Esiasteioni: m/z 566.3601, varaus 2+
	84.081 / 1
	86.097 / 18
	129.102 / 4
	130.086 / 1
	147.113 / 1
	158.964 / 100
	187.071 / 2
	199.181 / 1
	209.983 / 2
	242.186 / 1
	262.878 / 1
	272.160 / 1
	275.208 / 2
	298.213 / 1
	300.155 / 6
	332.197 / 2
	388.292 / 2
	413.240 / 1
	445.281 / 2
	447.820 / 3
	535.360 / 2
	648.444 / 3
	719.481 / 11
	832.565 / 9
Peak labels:
147.113  y1
275.208  y2
388.292  y3
535.360  y4
648.444  y5
719.481  y6
832.565  y7
187.071  b2
300.155  b3
413.240  b4
129.102  y1-H2O
130.086  y1-NH3
272.160  a3
298.213  int(ILA)
332.197  int(ALF)
445.281  int(LALF)
84.081  imm(K-NH3)
86.097  imm(L/I)
Shortlist:
- ADILALFLKK | 99%
Mods: none
Calculated monoisotopic mass: 1130.7063 Da
Matched intensity: 38%
Backbone bonds with an ion: 8 of 9
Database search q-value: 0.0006
Protein's organism: Nitrososphaera viennensis
Observed mass: 1130.706 Da
Order not fixed by the main ion series: A1-D2

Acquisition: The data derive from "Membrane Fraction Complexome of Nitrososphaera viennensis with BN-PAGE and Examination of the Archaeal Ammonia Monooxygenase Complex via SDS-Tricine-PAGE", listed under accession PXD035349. Taxonomy: Nitrososphaera viennensis EN76. The sample: strain: EN76; material: membrane fraction; medium: freshwater medium with ammonium chloride and pyruvate; setting: continuous bioreactor culture; extract: n-dodecyl-beta-D-maltoside solubilised membrane proteins, gel bands. The proteins had been digested by trypsin. The data come from Q Exactive HF. Processing: isotope clusters collapsed and converted to charge 1; other peaks left as measured.